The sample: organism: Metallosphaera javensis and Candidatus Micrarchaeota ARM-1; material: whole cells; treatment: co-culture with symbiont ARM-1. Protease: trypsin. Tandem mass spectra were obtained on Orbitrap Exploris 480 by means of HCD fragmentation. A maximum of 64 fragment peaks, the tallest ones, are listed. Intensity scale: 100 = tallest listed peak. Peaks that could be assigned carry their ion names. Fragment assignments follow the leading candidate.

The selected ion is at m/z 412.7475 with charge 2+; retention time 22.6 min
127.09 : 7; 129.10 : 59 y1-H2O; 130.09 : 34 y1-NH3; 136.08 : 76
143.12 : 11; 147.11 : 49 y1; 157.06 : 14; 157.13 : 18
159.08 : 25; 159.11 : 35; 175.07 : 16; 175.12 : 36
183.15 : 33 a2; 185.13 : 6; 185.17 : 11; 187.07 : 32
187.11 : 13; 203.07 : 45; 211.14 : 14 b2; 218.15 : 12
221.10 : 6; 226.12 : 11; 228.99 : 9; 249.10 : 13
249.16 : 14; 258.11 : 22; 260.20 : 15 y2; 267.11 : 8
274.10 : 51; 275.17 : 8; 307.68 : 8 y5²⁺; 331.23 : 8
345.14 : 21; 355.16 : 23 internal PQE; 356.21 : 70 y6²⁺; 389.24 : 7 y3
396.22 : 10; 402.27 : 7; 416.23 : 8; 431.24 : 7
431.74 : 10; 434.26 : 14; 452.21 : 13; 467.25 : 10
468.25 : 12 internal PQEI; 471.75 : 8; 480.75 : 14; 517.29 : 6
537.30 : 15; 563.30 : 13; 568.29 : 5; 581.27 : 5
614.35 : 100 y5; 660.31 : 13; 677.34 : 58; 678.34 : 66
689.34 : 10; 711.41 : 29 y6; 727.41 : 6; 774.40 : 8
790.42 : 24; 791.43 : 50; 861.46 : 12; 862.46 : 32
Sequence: LPPQEIK, confident, 99%
Theoretical neutral mass: 823.4804 Da
Bond coverage: 5 of 6
Residues whose order the peaks leave open: P3-Q4